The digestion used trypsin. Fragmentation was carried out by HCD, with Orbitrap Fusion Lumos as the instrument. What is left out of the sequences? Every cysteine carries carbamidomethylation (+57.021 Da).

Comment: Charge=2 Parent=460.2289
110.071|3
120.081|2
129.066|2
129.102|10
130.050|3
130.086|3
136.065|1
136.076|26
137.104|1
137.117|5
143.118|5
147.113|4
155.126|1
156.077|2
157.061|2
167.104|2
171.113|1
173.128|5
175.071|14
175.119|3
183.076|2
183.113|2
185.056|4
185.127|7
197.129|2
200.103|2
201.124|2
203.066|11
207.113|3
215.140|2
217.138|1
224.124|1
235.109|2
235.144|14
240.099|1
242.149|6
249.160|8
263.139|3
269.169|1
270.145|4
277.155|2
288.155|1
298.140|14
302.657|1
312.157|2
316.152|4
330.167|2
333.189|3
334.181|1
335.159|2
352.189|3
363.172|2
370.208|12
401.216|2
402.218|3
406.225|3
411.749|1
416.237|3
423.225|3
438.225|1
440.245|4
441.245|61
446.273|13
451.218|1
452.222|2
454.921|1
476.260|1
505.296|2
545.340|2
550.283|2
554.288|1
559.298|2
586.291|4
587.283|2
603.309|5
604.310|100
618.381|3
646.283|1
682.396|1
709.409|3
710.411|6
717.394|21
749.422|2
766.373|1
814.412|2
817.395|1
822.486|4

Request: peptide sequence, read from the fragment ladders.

The precursor is at m/z 460.2289, its charge is 2+, and its neutral mass is 918.443 Da.

y series | from C-terminus | start H2O + H+ (19.018):
y1 185.127: +166.109 = R(+10.01)
y2 242.149: +57.022 = G
y3 370.208: +128.059 = Q
y4 441.245: +71.037 = A
y5 604.310: +163.065 = Y
y6 717.394: +113.084 = L/I
How far from the last y ion to MH+? 202.06 = maybe D + S; order not shown

b-ion ladder, read starting at the N-terminus, from a single proton (1.007):
b2 203.066: +202.059 = maybe A + M, or D + S; order not shown
b3 316.152: +113.086 = L/I

Sequence with mass gaps: <gap 202.059>LYAQGR[Label:13C(6)15N(4)]. Mass does not tell L from I, so L stands for either.

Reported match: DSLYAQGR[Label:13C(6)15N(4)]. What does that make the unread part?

Gap 202.059 -> DS (202.059)
The peptide's calculated mass is 918.443 Da.

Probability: 0.99
Annotated peaks: 136.076 [imm Y], 173.128 [SL-CO internal], 175.071 [a2], 183.113 [SL-H2O internal], 185.056 [b2-H2O], 185.127 [y1], 200.103 [AQ internal], 201.124 [SL internal], 203.066 [b2], 207.113 [YA-CO internal], 235.109 [YA internal], 242.149 [y2], 249.160 [LY-CO internal], 277.155 [LY internal], 288.155 [a3], 298.140 [b3-H2O], 302.657 [y5^2], 316.152 [b3], 370.208 [y3], 441.245 [y4], 587.283 [y5-NH3], 604.310 [y5], 717.394 [y6]